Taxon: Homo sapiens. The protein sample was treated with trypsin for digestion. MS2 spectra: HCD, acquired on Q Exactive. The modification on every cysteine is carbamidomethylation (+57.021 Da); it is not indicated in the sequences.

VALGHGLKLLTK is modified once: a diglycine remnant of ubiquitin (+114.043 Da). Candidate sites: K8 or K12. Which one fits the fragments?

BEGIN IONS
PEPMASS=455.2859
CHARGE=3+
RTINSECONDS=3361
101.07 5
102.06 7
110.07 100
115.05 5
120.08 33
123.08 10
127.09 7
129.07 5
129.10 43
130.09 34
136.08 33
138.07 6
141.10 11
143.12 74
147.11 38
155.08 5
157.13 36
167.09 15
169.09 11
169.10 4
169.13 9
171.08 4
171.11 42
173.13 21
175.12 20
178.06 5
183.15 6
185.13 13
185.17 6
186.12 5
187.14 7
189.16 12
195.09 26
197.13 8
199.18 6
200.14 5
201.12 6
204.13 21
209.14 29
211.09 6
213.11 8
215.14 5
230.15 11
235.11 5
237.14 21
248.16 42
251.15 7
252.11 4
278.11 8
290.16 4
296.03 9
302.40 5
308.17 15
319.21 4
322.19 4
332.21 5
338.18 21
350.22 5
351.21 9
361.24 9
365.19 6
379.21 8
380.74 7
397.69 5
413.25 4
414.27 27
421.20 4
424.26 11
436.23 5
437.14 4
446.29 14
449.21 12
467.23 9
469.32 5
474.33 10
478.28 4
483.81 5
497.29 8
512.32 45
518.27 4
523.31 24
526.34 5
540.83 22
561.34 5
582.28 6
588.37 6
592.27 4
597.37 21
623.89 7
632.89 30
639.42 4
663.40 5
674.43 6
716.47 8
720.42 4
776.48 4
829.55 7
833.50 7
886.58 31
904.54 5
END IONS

The peptide is VALGHGLK[GG]LLTK, with the modification on K8. A fit to y1 at 147.11, y2 at 248.16 and y4 at 474.33 is obtained with K8 and not with K12.

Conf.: firm
Identified fragments:
m/z 147.11: y1
m/z 248.16: y2
m/z 361.24: y3
m/z 474.33: y4
m/z 716.47: y5
m/z 829.55: y6
m/z 886.58: y7
m/z 512.32: y8^2
m/z 540.83: y9^2
m/z 597.37: y10^2
m/z 632.89: y11^2
m/z 171.11: b2
m/z 478.28: b5
m/z 129.10: y1-H2O
m/z 130.09: y1-NH3
m/z 230.15: y2-H2O
m/z 588.37: y10-H2O^2
m/z 623.89: y11-H2O^2
m/z 143.12: a2
m/z 157.13: int(AL-CO)
m/z 167.09: int(GH-CO)
m/z 185.13: int(AL)
m/z 187.14: int(LT-CO)
m/z 195.09: int(GH)
m/z 197.13: int(LT-H2O)
m/z 215.14: int(LT)
m/z 252.11: int(GHG)
m/z 308.17: int(LGH)
m/z 365.19: int(LGHG)
m/z 379.21: int(ALGH)
m/z 413.25: int(GLK[GG])
m/z 526.34: int(GLK[GG]L)
m/z 110.07: Imm-H